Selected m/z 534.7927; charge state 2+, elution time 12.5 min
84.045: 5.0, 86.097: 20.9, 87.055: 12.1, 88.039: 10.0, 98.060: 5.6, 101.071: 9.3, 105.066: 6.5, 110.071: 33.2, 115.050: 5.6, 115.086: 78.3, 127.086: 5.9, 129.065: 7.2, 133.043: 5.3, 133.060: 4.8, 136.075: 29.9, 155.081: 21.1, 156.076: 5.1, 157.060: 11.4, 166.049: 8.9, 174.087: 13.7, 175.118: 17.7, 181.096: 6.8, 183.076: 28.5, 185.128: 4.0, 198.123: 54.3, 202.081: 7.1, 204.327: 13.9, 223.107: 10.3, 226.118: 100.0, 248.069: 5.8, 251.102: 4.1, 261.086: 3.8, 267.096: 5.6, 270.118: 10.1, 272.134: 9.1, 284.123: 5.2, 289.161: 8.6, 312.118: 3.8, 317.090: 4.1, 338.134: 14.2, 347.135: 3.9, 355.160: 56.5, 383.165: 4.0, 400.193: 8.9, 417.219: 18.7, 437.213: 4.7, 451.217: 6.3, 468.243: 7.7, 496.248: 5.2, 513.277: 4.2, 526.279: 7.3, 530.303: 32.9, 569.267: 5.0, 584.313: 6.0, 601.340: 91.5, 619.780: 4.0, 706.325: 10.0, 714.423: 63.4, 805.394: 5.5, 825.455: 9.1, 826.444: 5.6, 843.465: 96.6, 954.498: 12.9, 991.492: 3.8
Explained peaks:
y1+: 175.118
y2+: 289.161
y3+: 417.219
y4+: 530.303
y5+: 601.340
y6+: 714.423
y7+: 843.465
b1+: 98.060
b2+: 226.118
b3+: 355.160
b4+: 468.243
y2-NH3+: 272.134
y3-NH3+: 400.193
y4-NH3+: 513.277
y5-NH3+: 584.313
y7-H2O+: 825.455
y7-NH3+: 826.444
y8-NH3+: 954.498
b3-NH3+: 338.134
b4-NH3+: 451.217
a2+: 198.123
prec-NH3++: 526.279
internal-IA: 185.128
immonium E-H2O: 84.045
immonium L/I: 86.097
immonium N: 87.055
immonium Q: 101.071
Rank 1: [Delta:H(2)C(2)]-AQEIALQNR
Reliability: strong, 85%
Other contenders: none found
Monoisotopic mass: 1067.5724 Da
Precursor mass error: -1.4 ppm
Matched intensity: 63%
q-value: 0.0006
From protein: Methylcrotonoyl-CoA carboxylase beta chain, mitochondrial (Mccc2, Q3ULD5)
Residues: 156-164
Protein's organism: Mus musculus
Order taken from the database: none

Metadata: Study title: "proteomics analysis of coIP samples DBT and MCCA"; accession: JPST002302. Sample organism: Mus musculus. Experimental condition: genotype: wild type; treatment: anti-MCCA antibody pull-down. The peptides come from proteins digested with trypsin. Instrument = Q Exactive; fragmentation = HCD.